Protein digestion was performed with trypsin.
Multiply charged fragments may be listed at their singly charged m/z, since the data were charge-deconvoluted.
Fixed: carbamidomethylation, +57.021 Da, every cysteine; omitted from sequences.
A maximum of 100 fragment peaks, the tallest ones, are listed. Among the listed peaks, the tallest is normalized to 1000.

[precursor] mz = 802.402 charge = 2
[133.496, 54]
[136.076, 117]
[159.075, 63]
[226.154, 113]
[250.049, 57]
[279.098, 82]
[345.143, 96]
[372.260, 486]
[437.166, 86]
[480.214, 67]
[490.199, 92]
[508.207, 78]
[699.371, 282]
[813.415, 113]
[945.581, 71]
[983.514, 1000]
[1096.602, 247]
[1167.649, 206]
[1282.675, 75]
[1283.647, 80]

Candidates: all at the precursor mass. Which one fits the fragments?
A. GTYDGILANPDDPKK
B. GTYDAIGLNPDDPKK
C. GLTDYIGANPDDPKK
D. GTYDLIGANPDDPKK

Best fit: B
Matched b and y ions per candidate: 7 for A, 10 for B, 3 for C and 7 for D.

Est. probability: 99%
Peak assignments: 136.08: immonium Y | 159.08: b(2) | 226.15: int. PK | 279.10: int. YD | 372.26: y(3) | 437.17: b(4) | 480.21: a(5) | 490.20: b(5)-H2O | 508.21: b(5) | 699.37: y(6) | 813.42: y(7) | 983.51: y(9) | 1096.60: y(10) | 1167.65: y(11) | 1282.68: y(12)